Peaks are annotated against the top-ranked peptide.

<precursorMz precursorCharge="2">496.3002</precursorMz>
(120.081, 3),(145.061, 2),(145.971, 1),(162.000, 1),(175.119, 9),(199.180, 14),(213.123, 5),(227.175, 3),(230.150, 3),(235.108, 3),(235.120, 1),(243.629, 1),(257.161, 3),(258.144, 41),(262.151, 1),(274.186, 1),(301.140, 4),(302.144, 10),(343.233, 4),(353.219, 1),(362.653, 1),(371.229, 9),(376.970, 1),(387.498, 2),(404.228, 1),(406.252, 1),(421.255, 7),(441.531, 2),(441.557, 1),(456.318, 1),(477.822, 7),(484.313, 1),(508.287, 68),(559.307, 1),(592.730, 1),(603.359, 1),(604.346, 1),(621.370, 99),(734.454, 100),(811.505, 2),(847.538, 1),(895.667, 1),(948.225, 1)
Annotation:
120.081  Imm-F
145.061  b2
175.119  y1
199.180  int. IL-28
227.175  int. IL
230.150  a3
235.108  int. SF
257.161  y2-17
258.144  b3
274.186  y2
343.233  a4
353.219  b4-18
371.229  b4
404.228  y3-17
421.255  y3
456.318  a5
484.313  b5
508.287  y4
603.359  y5-18
604.346  y5-17
621.370  y5
734.454  y6
847.538  y7
ID: SGILLSFVR
Confidence: confident, 99%
Modified residues: none
Monoisotopic mass: 990.5862 Da
Error: -0.4 ppm
Explained intensity: 89%
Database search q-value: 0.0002
Organism: Arabidopsis thaliana
Order taken from the database: S1-G2

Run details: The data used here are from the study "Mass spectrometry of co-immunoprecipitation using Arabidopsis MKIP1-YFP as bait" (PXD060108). This sample is of Arabidopsis thaliana origin. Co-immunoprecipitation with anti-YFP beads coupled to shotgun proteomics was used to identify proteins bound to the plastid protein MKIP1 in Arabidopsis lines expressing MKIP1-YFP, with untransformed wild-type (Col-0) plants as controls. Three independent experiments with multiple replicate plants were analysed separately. Soluble leaf proteins immunoprecipitated with anti-YFP µMACS beads; TCA precipitation, microwave trypsin digestion, optional Phoenix cleanup; nanoAcquity C18 90-min gradient, Q Exactive DDA top12 HCD; MaxQuant. Sample details: strain: Col-0; extract: anti-YFP co-immunoprecipitate. Digested with trypsin. The mass spectrometer was Q Exactive. The peak lists were processed by MaxQuant, which moves fragments of known charge to their 1+ m/z.